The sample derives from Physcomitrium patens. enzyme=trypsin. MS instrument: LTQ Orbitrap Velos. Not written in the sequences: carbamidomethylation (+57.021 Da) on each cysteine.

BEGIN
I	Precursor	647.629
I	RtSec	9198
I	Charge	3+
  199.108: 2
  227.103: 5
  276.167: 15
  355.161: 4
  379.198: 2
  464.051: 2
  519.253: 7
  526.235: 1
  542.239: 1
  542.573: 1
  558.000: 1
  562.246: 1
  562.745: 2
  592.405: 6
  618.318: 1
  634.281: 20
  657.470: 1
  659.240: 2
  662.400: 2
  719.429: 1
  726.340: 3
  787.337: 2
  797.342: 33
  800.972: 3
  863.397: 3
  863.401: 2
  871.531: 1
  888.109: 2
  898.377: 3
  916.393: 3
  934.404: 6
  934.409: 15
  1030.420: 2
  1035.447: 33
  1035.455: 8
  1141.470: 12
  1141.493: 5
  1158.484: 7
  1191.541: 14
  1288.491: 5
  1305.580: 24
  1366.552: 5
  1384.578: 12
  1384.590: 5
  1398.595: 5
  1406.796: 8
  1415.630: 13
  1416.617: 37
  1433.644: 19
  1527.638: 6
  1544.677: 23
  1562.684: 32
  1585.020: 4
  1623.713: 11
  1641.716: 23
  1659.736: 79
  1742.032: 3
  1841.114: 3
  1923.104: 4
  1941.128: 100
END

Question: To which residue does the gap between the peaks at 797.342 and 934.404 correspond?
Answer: Subtraction gives 137.062, which matches the residue mass of histidine (H) (137.059).

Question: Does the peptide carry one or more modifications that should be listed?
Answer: Yes, the peptide bears cyclisation to pyroglutamate on the N-terminus.

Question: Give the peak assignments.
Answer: internal PE-CO (199.108); internal PE (227.103); y2 (276.167); internal PEQ (355.161); b4 (379.198); y5 (519.253); y6 (634.281); y7 (797.342); y8-H2O (916.393); y8 (934.404); y9 (1035.447); y11 (1191.541); y12 (1305.580); y13-H2O (1415.630); y13-NH3 (1416.617); y13 (1433.644); y14-H2O (1544.677); y14 (1562.684); y15-H2O (1641.716); y15 (1659.736)

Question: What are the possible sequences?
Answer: (-17.03)-QGLPEQNGVTHYDAGDTR (firm)

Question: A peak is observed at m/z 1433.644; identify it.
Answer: m/z 1433.644 is due to y13, that is, the last 13 residues (QNGVTHYDAGDTR), charge 1+.

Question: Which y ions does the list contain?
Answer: y2, y5, y6, y7, y8, y9, y11, y12, y13, y14 and y15.

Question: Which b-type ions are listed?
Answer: b4.